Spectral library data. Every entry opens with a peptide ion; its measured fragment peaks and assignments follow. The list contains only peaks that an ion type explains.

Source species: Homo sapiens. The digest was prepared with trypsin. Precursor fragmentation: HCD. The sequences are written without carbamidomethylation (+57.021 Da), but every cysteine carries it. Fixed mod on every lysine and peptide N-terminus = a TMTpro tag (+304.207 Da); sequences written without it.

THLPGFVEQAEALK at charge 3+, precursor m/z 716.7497
110.071,110 "imm. H";
120.081,107 "imm. F";
155.081,247 "int. PG";
201.087,60 "int. AE";
272.165,121 "b2^2+";
302.150,305 "int. PGF";
305.215,70 "tag ion";
328.707,153 "b3^2+";
401.218,97 "int. PGFV";
405.744,290 "b5^2+";
406.264,93 "b1";
451.321,542 "y1";
479.278,320 "b6^2+";
515.325,131 "a2";
525.311,79 "b2-18";
528.812,151 "b7^2+";
530.260,109 "int. PGFVE";
543.322,719 "b2";
564.405,353 "y2";
593.333,189 "b8^2+";
628.411,270 "a3";
635.442,337 "y3";
656.405,999 "b3";
657.359,72 "b9^2+";
657.863,81 "b9^2+ iso1";
692.880,65 "b10^2+";
764.484,261 "y4";
835.521,219 "y5";
957.548,84 "b6";
963.580,57 "y6";
1056.614,54 "b7";
1092.622,69 "y7"
Assignment confidence: firm